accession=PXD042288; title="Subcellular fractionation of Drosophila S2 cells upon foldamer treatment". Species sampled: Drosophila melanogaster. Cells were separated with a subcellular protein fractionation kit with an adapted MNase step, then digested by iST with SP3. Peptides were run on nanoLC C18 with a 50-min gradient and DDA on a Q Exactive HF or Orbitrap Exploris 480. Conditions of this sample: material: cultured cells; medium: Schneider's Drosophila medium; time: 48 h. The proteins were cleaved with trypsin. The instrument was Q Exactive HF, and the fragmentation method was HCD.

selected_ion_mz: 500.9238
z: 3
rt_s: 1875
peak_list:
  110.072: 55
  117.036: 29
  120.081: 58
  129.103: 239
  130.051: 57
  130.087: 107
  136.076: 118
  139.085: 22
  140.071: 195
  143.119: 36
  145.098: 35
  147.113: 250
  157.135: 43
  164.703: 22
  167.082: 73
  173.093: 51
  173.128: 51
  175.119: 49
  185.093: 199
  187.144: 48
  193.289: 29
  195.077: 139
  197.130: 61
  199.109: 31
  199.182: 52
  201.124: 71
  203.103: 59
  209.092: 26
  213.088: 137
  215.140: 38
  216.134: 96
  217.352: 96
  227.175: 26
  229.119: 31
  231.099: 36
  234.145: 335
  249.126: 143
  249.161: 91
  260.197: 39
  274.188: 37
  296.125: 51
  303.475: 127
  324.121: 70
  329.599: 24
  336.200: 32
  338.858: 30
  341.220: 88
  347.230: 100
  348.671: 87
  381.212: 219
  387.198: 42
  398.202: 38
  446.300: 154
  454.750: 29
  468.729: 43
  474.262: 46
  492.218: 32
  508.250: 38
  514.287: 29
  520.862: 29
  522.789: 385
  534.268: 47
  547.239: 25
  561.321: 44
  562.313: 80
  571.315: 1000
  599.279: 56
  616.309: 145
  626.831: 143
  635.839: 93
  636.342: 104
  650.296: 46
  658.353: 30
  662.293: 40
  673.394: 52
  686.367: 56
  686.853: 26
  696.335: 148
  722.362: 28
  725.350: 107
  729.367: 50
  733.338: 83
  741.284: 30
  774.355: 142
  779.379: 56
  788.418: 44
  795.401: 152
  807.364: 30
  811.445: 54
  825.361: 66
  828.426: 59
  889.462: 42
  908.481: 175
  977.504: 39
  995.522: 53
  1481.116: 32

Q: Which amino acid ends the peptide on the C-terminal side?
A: Lysine, K.

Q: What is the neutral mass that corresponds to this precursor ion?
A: M = (m/z − 1.00728) × 3 = 1499.750 Da.

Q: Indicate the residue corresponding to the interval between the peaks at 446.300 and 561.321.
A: The gap equals 115.021 and corresponds to aspartate (D), which has a residue mass of 115.027.

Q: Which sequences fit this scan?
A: ETEPPRETDVLSK [near certain]

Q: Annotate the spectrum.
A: {"571.315": "y10^2", "522.789": "y9^2", "234.145": "y2", "147.113": "y1", "129.103": "y1-H2O", "381.212": "y10^3", "446.300": "y4", "696.335": "internal PPRETD", "626.831": "y11-H2O^2", "213.088": "b2-H2O", "130.087": "y1-NH3", "636.342": "y11^2 iso1", "347.230": "y3", "216.134": "y2-H2O", "635.839": "y11^2", "562.313": "y10-H2O^2", "203.103": "a2", "599.279": "internal PRETD", "686.367": "y12^2", "474.262": "y8^2", "561.321": "y5", "387.198": "internal RET", "215.140": "y4-NH3^2", "231.099": "b2"}